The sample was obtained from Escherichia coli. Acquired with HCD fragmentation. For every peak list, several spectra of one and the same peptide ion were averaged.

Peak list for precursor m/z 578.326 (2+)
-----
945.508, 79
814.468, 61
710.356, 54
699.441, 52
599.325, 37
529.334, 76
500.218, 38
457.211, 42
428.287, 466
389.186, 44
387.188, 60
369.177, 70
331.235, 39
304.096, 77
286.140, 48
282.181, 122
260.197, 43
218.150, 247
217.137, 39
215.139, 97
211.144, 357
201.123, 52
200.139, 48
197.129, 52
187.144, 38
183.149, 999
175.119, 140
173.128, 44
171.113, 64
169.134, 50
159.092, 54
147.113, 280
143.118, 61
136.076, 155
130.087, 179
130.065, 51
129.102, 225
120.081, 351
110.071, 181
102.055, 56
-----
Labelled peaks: 147.11: y1 +K | 218.15: y2 +A | 331.24: y3 +I | 428.29: y4 +P | 529.33: y5 +T | 699.44: y7 +GL | 814.47: y8 +D | 945.51: y9 +M | 211.14: b2 +PI | 457.21: b4 +MD | 129.10: y1-H2O | 130.09: y1-NH3 | 200.14: y2-H2O | 201.12: y2-NH3 | 710.36: b7-H2O | 183.15: a2 | 143.12: int. GL-CO | 171.11: int. GL | 187.14: int. LT-CO | 197.13: int. LT-H2O | 215.14: int. LT | 282.18: int. PIA | 286.14: int. DGL | 304.10: int. MDG | 387.19: int. DGLT
ID: PIMDGLTPIAK (0.99)
Formula: C52H90N12O15S; Monoisotopic mass: 1154.6369 Da; Bond coverage: 8 of 10; From protein: PTS system galactitol-specific EIIC component (gatC, P69831); Taxon: Escherichia coli; Order not shown by the fragments: P1-I2, G5-L6